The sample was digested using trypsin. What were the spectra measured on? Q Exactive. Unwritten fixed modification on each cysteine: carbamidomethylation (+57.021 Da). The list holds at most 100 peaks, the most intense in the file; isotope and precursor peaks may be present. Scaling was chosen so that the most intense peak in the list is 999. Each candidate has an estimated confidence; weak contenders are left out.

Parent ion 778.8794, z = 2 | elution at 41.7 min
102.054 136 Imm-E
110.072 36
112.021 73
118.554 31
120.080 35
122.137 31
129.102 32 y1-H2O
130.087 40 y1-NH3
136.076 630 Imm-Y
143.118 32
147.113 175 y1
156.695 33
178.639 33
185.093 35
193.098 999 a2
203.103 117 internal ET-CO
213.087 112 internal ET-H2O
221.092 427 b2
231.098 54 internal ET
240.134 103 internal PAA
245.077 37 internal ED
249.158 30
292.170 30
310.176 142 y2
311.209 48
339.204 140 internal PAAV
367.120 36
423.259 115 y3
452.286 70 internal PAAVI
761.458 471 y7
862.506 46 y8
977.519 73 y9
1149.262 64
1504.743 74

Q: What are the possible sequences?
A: GYETEDTPAAVIYK - 0.99

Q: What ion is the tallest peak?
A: Peak at m/z 193.098, assigned a2: the first 2 residues (GY), charge 1+, minus CO.

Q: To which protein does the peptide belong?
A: Precorrin-4 C(11)-methyltransferase (cobM, S5ZYI0, Treponema pedis), residues 176 to 189.

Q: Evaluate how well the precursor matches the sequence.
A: We calculate m/z 778.8776, so the error is +2.3 ppm.

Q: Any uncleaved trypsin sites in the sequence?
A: None present.